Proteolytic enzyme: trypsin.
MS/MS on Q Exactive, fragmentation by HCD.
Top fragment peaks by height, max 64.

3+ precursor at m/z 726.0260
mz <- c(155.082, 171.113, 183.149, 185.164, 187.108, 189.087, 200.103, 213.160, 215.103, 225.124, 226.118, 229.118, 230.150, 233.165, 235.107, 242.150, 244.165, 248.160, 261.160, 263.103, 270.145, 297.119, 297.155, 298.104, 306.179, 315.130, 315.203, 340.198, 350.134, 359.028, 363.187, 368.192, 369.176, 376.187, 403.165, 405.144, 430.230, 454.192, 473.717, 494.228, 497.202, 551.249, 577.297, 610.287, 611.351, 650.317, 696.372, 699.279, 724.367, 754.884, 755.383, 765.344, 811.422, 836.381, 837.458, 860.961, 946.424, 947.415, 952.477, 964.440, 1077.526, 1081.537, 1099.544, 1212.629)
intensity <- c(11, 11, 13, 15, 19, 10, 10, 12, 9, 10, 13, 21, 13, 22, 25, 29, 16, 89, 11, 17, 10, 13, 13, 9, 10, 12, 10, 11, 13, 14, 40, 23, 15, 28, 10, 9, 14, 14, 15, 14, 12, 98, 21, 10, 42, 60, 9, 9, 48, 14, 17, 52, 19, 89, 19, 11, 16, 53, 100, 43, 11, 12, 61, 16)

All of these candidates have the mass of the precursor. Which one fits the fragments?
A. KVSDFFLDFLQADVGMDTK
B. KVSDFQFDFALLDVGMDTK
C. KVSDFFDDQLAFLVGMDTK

A - KVSDFFLDFLQADVGMDTK. The number of matched b and y ions is 17 for A, 9 for B and 9 for C.

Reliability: 99%
Annotation: 187.108 is internal-VS; 200.103 is internal-QA; 215.103 is internal-DV; 229.118 is internal-LD; 230.150 is y2-H2O; 233.165 is internal-FL-CO; 235.107 is internal-DF-CO; 242.150 is internal-LQ; 248.160 is y2; 261.160 is internal-FL; 263.103 is internal-DF; 315.130 is internal-QAD; 315.203 is b3; 350.134 is internal-SDF; 363.187 is y3; 376.187 is internal-FLD; 403.165 is internal-DVGM; 405.144 is internal-GMDT; 430.230 is b4; 473.717 is y9-H2O 2+; 494.228 is y4; 497.202 is internal-SDFF; 551.249 is y5; 577.297 is b5; 650.317 is y6; 696.372 is a6; 724.367 is b6; 765.344 is y7; 836.381 is y8; 837.458 is b7; 946.424 is y9-H2O; 947.415 is y9-NH3; 952.477 is b8; 964.440 is y9; 1077.526 is y10; 1081.537 is b9-H2O; 1099.544 is b9; 1212.629 is b10